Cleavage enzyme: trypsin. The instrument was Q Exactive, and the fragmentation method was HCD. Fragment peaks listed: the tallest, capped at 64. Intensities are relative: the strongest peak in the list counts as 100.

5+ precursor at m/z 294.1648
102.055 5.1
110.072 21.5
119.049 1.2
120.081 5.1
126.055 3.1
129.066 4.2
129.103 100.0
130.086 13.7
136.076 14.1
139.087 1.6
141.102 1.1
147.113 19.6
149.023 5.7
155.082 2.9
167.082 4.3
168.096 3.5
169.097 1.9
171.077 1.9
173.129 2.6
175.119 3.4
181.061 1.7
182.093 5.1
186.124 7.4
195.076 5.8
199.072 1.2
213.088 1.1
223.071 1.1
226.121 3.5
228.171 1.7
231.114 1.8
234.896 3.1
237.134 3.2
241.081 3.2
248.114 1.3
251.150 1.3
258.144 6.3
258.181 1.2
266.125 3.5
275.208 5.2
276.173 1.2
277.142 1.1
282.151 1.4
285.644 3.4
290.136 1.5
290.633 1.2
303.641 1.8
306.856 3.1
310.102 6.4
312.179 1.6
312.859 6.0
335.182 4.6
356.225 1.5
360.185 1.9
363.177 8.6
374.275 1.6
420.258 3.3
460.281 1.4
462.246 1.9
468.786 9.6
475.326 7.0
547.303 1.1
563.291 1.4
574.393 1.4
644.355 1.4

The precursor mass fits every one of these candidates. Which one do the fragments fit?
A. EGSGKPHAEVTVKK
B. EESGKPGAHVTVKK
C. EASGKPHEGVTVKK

Which one? B, EESGKPGAHVTVKK. b and y ions matched in the spectrum: 5 for A, 10 for B and 6 for C.

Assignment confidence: 99%
Peak labels: {"a1": 102.055, "imm. H": 110.072, "y1-18": 129.103, "y1-17": 130.086, "y1": 147.113, "internal-PGA": 226.121, "b2-18": 241.081, "y2-17": 258.181, "b5^2": 266.125, "y2": 275.208, "y9^3": 312.859, "y6^2": 356.225, "internal-PGAH": 363.177, "y3": 374.275, "y8^2": 420.258, "internal-PGAHV": 462.246, "y9^2": 468.786, "y4": 475.326, "internal-PGAHVT": 563.291, "y5": 574.393}